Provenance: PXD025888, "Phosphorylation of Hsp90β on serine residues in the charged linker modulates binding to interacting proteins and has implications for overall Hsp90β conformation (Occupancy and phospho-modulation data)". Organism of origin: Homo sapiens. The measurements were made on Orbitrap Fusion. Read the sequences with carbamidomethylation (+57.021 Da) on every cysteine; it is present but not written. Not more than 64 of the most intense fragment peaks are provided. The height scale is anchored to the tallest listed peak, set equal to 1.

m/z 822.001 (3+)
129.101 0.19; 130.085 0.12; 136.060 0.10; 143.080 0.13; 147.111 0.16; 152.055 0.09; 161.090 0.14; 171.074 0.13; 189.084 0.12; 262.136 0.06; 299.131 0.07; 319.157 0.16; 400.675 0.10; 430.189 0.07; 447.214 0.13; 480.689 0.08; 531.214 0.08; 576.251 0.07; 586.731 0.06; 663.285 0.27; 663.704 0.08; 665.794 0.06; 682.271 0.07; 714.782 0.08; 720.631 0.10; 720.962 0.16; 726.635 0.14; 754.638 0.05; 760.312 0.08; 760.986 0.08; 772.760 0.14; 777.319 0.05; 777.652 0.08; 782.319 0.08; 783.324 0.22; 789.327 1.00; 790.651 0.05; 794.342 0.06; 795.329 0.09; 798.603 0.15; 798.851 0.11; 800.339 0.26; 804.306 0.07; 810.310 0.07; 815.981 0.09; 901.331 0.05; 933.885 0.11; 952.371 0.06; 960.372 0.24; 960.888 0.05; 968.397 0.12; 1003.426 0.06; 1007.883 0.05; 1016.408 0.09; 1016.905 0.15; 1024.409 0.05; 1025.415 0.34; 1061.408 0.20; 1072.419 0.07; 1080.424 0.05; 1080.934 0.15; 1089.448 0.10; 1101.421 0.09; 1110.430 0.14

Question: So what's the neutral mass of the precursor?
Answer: Computed: 2462.981 Da. Method: (m/z − 1.00728) × 3.

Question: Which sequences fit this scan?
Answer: STQNS[Phospho]FRAESSQTCHSEQGDK (98%)

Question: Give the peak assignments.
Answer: y1-H2O 129.101, y1-NH3 130.085, y1 147.111, a2 161.090, b2-H2O 171.074, b2 189.084, y2 262.136, b3-H2O 299.131, y3 319.157, y7 2+ 400.675, y4-NH3 430.189, y4 447.214, y8 2+ 480.689, y9 2+ 531.214, y5 576.251, y10-NH3 2+ 586.731, y6 663.285, y12 2+ 682.271, y7-NH3 783.324, parent-H3PO4 3+ 789.327, y7 800.339, parent-H2O 3+ 815.981, y16 2+ 933.885, y8 960.372, y17-H3PO4 2+ 968.397, b18-H3PO4 2+ 1024.409, y18-H3PO4 2+ 1025.415, y9 1061.408, y19-H3PO4 2+ 1089.448, b9 1101.421, b20-H3PO4 2+ 1110.430

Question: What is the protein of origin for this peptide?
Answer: ATP-dependent DNA helicase Q1 (RECQL, P46063), residues 593 to 613.

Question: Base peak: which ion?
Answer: mz=789.327; ion=parent-H3PO4 3+; description=the whole peptide after loss of phosphoric acid

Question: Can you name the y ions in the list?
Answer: y1, y2, y3, y4, y5, y6, y7, y8, y9, y12 and y16.